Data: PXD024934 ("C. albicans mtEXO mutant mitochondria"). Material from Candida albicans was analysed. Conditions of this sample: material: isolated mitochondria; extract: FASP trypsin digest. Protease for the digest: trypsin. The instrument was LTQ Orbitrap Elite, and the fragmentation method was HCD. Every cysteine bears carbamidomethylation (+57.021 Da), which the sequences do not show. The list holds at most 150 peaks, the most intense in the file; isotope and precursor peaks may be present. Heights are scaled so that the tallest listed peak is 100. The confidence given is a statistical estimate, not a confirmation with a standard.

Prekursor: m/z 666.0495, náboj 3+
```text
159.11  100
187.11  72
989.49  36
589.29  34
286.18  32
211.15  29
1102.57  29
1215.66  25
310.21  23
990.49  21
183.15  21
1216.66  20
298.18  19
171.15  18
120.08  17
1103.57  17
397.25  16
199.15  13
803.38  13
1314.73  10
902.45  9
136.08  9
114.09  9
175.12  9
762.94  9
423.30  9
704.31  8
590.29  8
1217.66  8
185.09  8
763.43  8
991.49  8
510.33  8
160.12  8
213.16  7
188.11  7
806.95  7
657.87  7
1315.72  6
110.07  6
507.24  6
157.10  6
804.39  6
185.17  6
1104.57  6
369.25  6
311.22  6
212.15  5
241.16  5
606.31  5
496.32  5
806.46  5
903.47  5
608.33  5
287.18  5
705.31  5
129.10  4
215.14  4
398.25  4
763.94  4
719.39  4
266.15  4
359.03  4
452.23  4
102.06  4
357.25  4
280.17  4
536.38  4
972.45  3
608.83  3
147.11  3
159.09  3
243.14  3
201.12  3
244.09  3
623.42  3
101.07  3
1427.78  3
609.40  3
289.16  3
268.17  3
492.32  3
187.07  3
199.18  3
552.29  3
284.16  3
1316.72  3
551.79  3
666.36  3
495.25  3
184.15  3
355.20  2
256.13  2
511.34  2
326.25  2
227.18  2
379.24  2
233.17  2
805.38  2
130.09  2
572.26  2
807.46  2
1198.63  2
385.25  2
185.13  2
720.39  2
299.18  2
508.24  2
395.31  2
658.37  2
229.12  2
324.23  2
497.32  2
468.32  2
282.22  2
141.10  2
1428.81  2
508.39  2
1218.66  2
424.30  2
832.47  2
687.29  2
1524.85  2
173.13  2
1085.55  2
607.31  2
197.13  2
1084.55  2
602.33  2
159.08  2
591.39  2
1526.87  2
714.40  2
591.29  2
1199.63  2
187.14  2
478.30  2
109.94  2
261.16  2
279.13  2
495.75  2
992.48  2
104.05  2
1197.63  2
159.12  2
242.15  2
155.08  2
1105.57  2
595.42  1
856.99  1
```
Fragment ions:
175.12 y1 +R
289.16 y2 +N
452.23 y3 +Y
589.29 y4 +H
704.31 y5 +D
803.38 y6 +V
902.45 y7 +V
989.49 y8 +S
495.25 y8 2+
1102.57 y9 +L
551.79 y9 2+
1215.66 y10 +L
608.33 y10 2+
1314.73 y11 +V
657.87 y11 2+
762.94 y13 2+ +PL
806.46 y14 2+ +S
187.11 b2 +SV
286.18 b3 +V
385.25 b4 +V
572.26 y4-NH3
687.29 y5-NH3
972.45 y8-NH3
1085.55 y9-NH3
1198.63 y10-NH3
268.17 b3-H2O
159.11 a2
357.25 a4
157.10 SP-CO internal
171.15 VV-CO internal
173.13 LS-CO internal
183.15 PL-CO internal
185.09 SP internal
185.17 LV-CO internal
199.15 VV internal
199.18 LL-CO internal
201.12 LS internal
211.15 PL internal
213.16 LV internal
227.18 LL internal
266.15 VSP-H2O internal
280.17 SPL-H2O internal
284.16 VSP internal
298.18 SPL internal
310.21 PLV internal
326.25 LVL internal
397.25 VSPL internal
423.30 PLVL internal
536.38 PLVLL internal
623.42 PLVLLS internal
110.07 imm. H
136.08 imm. Y
160.12 a2 13C
184.15 PL-CO internal 13C
188.11 b2 13C
212.15 PL internal 13C
287.18 b3 13C
299.18 SPL internal 13C
311.22 PLV internal 13C
398.25 VSPL internal 13C
424.30 PLVL internal 13C
495.75 y8 2+ 13C
552.29 y9 2+ 13C
590.29 y4 13C
591.29 y4 13C2
608.83 y10 2+ 13C
658.37 y11 2+ 13C
705.31 y5 13C
763.43 y13 2+ 13C
763.94 y13 2+ 13C2
804.39 y6 13C
990.49 y8 13C
991.49 y8 13C2
1103.57 y9 13C
1199.63 y10-NH3 13C
1216.66 y10 13C
1217.66 y10 13C2
1218.66 y10 13C3
1315.72 y11 13C
1316.72 y11 13C2
Candidate: SVVVSPLVLLSVVDHYNR
Posterior probability: 99%
Modified residues: none
Calculated monoisotopic mass: 1995.1153 Da
Error: +5.7 ppm
Intensity explained: 80%
Bond coverage: 15 of 17
Protein match: 26S proteasome regulatory subunit RPN8 (RPN8, A0A1D8PNA8)
Protein's organism: Candida albicans
Order taken from the database: S1-V2, P6-L7